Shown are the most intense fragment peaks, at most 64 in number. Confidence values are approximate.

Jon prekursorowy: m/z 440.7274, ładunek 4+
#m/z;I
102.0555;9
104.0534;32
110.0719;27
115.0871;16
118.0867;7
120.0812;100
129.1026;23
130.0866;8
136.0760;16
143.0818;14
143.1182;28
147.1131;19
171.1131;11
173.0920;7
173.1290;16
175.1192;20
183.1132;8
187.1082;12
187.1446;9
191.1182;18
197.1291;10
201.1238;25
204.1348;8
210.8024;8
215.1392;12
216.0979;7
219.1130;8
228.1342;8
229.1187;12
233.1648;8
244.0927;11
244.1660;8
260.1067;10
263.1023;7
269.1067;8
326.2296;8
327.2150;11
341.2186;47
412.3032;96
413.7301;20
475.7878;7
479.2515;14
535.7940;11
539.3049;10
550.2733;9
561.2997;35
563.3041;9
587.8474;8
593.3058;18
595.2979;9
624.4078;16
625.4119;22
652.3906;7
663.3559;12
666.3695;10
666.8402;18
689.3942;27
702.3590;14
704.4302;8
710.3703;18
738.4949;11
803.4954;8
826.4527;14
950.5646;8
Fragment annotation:
175.12,y1
561.30,y5
689.39,y6
826.45,y7
413.73,y7²⁺
479.25,y8²⁺
535.79,y9²⁺
593.31,y10²⁺
666.84,y11²⁺
702.36,y12²⁺
228.13,b2
102.06,imm(E)
104.05,imm(M)
110.07,imm(H)
120.08,imm(F)
Rank 1: INEAFDLMHKGESIR - confident
Elemental formula: C76H122N22O24S
Calculated monoisotopic mass: 1758.8723 Da
Share of listed intensity explained: 35%
Backbone bonds with an ion: 10 of 14
Protein match: S-(hydroxymethyl)glutathione dehydrogenase (LOC116288230, A0A6P8HDZ0)
Residues: 358-372
Neutral mass: 1758.880 Da
Order not fixed by the main ion series: I1-N2, G11-I14

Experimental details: Species sampled: Actinia fragacea. Sample details: extract: SDT buffer protein extract, trypsin digest. The enzyme used for digestion was trypsin. Instrument = Q Exactive HF; fragmentation = HCD.